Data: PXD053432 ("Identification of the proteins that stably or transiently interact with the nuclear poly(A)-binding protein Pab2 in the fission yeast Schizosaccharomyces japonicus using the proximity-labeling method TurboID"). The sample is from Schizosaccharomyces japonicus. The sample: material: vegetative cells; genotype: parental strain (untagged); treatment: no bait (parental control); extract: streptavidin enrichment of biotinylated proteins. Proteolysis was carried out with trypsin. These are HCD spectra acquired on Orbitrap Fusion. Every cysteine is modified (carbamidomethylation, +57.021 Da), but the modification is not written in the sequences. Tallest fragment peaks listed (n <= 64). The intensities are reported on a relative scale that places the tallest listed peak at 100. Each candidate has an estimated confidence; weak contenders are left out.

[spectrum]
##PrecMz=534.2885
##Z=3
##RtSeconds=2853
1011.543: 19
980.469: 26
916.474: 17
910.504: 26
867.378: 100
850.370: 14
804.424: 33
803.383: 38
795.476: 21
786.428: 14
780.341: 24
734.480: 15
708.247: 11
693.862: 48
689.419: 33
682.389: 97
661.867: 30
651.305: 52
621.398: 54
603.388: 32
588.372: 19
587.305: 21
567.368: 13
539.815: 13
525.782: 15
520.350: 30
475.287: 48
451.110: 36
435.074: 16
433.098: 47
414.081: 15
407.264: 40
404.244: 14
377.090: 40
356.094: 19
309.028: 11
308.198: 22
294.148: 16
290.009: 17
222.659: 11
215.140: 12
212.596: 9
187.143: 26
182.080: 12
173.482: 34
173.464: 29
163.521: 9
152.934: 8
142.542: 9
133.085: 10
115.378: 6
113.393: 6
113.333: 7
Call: LTPPLVISEEDLM(ox)K
P(correct): 0.90
Monoisotopic mass: 1599.8430 Da
Error: +0.4 ppm
Peak assignments: y2+ +M(ox)K = 294.148, y5+ +EDL = 651.305, y6+ +E = 780.341, y7+ +S = 867.378, y8+ +I = 980.469, y12++ = 693.862, b2+ +LT = 215.140, b6+ = 621.398, b7+ +I = 734.480, y5-CH4SO+ = 587.305, y7-CH4SO+ = 803.383, y12-CH4SO++ = 661.867, b6-H2O+ = 603.388, a2+ = 187.143, int. PPL = 308.198, int. PPLV = 407.264, int. PPLVI = 520.350